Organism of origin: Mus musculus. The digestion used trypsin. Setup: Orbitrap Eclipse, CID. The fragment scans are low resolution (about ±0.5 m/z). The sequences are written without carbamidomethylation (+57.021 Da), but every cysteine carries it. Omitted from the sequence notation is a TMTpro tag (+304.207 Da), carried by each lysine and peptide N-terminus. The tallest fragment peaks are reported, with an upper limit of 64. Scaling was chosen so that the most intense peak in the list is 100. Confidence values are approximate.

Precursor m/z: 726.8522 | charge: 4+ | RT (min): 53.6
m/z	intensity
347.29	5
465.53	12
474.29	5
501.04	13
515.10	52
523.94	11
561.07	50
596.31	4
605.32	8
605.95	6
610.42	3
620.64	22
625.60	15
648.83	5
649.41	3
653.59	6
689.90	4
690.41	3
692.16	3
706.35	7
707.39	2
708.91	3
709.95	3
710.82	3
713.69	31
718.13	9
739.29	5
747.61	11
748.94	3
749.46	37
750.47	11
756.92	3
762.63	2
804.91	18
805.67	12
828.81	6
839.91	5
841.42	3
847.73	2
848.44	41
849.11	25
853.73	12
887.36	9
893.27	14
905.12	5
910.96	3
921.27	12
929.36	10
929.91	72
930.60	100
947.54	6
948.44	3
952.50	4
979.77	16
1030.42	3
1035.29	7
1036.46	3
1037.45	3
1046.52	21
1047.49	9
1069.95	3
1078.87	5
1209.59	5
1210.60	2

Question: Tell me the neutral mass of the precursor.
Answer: Neutral mass = 4 × (m/z − 1.00728) = 2903.380 Da.

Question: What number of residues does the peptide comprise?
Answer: 20 residues in total.

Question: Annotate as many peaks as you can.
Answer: 347.29 (y3) | 561.07 (y7++) | 625.60 (y8++) | 747.61 (y10++) | 804.91 (y11++) | 848.44 (y12++) | 929.91 (y13++) | 979.77 (y14++) | 1078.87 (y16++) | 749.46 (b4) | 947.54 (b6) | 1046.52 (b7) | 523.94 (b7++) | 1209.59 (b8) | 605.32 (b8++) | 893.27 (b13++) | 921.27 (y13-H2O++) | 620.64 (y13+++ or b3) | 750.47 (b4 iso1) | 948.44 (b6 iso1) | 1047.49 (b7 iso1) | 1210.60 (b8 iso1)

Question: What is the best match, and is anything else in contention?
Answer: EGEEPTVYSDDEEPKDETAR
Chance of being right: 0.99

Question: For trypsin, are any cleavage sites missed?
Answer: 1, C-terminal to K15.